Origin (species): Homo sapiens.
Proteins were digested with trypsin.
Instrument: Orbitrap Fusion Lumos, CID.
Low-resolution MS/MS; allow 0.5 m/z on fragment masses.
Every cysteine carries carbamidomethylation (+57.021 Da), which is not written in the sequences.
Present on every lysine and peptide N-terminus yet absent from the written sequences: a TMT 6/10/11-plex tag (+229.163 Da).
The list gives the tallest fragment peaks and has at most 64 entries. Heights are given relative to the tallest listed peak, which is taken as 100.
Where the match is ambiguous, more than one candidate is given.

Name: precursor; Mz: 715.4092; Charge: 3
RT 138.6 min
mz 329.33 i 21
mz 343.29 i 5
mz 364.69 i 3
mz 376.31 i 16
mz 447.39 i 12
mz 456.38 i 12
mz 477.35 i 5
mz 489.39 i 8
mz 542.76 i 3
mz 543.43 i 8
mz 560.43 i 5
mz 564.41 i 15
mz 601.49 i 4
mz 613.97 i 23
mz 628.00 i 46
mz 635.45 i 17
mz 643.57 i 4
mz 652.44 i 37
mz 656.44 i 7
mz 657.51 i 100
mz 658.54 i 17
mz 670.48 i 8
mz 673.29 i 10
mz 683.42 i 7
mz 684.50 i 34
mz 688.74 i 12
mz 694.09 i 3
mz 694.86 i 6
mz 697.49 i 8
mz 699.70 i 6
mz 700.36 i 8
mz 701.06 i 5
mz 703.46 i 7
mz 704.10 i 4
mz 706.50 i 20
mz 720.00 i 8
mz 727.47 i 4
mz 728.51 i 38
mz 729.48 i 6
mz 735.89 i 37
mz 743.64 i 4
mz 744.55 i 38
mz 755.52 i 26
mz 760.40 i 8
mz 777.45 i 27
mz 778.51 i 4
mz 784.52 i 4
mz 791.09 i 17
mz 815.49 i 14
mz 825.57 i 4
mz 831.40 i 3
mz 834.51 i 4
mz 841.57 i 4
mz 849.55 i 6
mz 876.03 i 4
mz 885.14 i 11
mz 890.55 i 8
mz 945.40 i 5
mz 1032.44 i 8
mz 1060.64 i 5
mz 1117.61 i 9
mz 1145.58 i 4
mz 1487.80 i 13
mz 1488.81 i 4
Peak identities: {"y1": 376.31, "y2": 477.35, "y9++": 542.76, "y3": 564.41, "b9++": 628.00, "y4": 635.45, "b10++": 684.50, "y5": 706.50, "b11++": 720.00, "b12++": 755.52, "y6-NH3": 760.40, "y6": 777.45, "y6 M+1": 778.51, "b5": 784.52, "b13++": 791.09, "b14-H2O++": 825.57, "b14++": 834.51, "b15-H2O++": 876.03, "b15++ or y15-H2O++": 885.14, "y7": 890.55, "b7": 1060.64, "b8": 1117.61}
Possible sequences: {"QEILAFEGHLAAASTK": 0.99}
Modified residues: only the fixed ones; Theoretical neutral mass: 2143.2043 Da; Explained intensity: 35%; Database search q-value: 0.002; Source protein: Integrator complex subunit 1 (INTS1, Q8N201); Measured neutral mass: 2143.206 Da